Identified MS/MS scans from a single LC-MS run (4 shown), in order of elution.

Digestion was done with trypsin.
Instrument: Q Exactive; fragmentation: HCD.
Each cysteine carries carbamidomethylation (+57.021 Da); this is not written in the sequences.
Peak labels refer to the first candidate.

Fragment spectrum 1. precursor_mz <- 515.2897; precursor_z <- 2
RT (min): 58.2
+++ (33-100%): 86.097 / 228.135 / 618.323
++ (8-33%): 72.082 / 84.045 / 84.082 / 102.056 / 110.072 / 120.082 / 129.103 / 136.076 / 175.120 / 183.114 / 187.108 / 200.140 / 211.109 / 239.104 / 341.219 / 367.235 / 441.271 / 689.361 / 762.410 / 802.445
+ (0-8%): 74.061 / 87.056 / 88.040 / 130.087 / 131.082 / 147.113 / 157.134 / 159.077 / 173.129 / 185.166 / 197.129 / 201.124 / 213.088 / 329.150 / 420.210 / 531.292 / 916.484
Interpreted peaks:
175.120  y(1)
531.292  y(4)
618.323  y(5)
689.361  y(6)
802.445  y(7)
916.484  y(8)
228.135  b(2)
341.219  b(3)
211.109  b(2)-NH3
200.140  a(2)
131.082  internal-AS-CO
159.077  internal-AS
173.129  internal-SI-CO
183.114  internal-SI-H2O
201.124  internal-SI
84.045  imm. Q-NH3
86.097  imm. L/I
87.056  imm. N
88.040  imm. D
Putative peptide: LNLASIQDR
Match confidence: 0.95
Backbone bonds with an ion: 6 of 8
Residues whose order the peaks leave open: I6-D8

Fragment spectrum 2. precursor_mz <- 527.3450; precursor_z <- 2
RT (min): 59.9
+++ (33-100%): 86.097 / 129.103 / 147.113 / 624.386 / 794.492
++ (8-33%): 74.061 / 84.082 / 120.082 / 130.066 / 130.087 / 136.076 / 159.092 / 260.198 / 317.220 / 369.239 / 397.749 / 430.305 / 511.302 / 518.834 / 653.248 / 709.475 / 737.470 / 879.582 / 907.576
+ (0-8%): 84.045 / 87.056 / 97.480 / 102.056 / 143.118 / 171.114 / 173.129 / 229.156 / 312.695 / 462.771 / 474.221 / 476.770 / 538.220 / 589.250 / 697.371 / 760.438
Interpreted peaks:
147.113  y(1)
260.198  y(2)
317.220  y(3)
430.305  y(4)
511.302  b(5)
624.386  b(6)
312.695  b(6)++
737.470  b(7)
369.239  b(7)++
794.492  b(8)
397.749  b(8)++
907.576  b(9)
129.103  y(1)-H2O
130.087  y(1)-NH3
709.475  a(7)
879.582  a(9)
518.834  prec-NH3++
143.118  internal-IG-CO
171.114  internal-IG
84.082  imm. K-NH3
86.097  imm. L/I
Putative peptide: RGSPLLIGIK
Match confidence: 0.85
Backbone bonds with an ion: 5 of 9
Residues whose order the peaks leave open: R1-L5

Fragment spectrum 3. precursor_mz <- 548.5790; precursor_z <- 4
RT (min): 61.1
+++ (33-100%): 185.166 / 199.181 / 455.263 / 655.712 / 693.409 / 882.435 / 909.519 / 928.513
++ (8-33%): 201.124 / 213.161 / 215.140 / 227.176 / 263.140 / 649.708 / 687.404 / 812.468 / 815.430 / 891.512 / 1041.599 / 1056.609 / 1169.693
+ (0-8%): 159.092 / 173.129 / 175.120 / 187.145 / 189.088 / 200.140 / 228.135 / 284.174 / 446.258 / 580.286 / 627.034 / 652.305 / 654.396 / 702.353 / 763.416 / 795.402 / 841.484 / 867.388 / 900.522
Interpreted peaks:
284.174  y(2)
654.396  y(6)
812.468  y(8)
909.519  y(9)
455.263  y(9)++
655.712  y(18)+++
693.409  y(19)+++
227.176  b(2)
928.513  b(8)
1041.599  b(9)
891.512  y(9)-H2O
446.258  y(9)-H2O++
199.181  a(2)
900.522  a(8)
173.129  internal-LS-CO
187.145  internal-TI-CO
189.088  internal-ST
201.124  internal-LS
215.140  internal-TI
Putative peptide: ILSTIDRELLKPSASVALHK
Match confidence: 0.90
Backbone bonds with an ion: 8 of 19
Residues whose order the peaks leave open: S3-E8, L10-K11, S13-A14, S15-L18, H19-K20

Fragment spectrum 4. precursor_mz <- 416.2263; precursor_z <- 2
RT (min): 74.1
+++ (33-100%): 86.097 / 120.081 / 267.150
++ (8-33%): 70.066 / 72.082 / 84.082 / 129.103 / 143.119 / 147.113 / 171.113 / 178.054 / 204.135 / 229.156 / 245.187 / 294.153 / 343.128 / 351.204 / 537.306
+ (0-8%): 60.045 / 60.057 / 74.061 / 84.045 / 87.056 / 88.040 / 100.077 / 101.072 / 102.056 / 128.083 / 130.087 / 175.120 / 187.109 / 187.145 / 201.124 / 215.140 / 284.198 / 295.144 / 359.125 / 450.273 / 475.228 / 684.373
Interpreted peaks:
147.113  y(1)
204.135  y(2)
351.204  y(3)
450.273  y(4)
537.306  y(5)
684.373  y(6)
295.144  b(2)
129.103  y(1)-H2O
130.087  y(1)-NH3
187.109  y(2)-NH3
267.150  a(2)
60.045  imm. S
72.082  imm. V
84.082  imm. K-NH3
120.081  imm. F
Putative peptide: FFSVFGK
Match confidence: 0.98
Backbone bonds with an ion: 6 of 6
Residues whose order the peaks leave open: none